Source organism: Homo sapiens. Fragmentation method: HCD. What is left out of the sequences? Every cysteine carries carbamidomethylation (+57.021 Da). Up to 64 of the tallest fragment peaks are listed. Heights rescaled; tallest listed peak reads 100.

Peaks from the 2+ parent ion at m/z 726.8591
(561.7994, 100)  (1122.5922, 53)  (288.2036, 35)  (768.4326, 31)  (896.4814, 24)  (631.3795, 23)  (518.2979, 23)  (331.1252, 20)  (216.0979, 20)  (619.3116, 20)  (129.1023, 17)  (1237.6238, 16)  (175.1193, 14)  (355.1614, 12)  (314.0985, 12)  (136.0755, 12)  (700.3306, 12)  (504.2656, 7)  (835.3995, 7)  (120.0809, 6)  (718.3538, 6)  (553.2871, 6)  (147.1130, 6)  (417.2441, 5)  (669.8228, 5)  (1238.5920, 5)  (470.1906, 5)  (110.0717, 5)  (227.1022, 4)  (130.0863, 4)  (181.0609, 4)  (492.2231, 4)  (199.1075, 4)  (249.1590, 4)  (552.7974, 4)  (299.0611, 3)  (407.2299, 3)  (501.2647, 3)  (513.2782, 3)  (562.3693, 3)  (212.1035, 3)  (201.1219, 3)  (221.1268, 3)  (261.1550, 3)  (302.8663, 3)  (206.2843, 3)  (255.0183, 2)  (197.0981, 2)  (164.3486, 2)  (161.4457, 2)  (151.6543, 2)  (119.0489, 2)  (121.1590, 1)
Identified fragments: y1 +R (175.1193), y2 +L (288.2036), y3 +E (417.2441), y4 +T (518.2979), y5 +L (631.3795), y6 +H (768.4326), y8(2+) +EQ (513.2782), y9 +P (1122.5922), y9(2+) (561.7994), y10 +D (1237.6238), y10(2+) (619.3116), b2 +SQ (216.0979), b3 +D (331.1252), y4-NH3 (501.2647), y8-H2O(2+) (504.2656), y9-H2O(2+) (552.7974), y9-NH3(2+) (553.2871), b3-NH3 (314.0985), parent-NH3(2+) (718.3538), internal PE-CO (199.1075), internal PE (227.1022), internal PEQ (355.1614), internal QDPE (470.1906), internal PEQH (492.2231), H immonium (110.0717)
Sequences that fit: {"SQDPEQHLTELR": 0.99}
Mods: none; Chemical formula: C60H97N19O23; Share of listed intensity explained: 75%; Source protein: COP9 signalosome complex subunit 7a (COPS7A, Q9UBW8); Location: 232-243; Species: Homo sapiens; Neutral mass: 1451.704 Da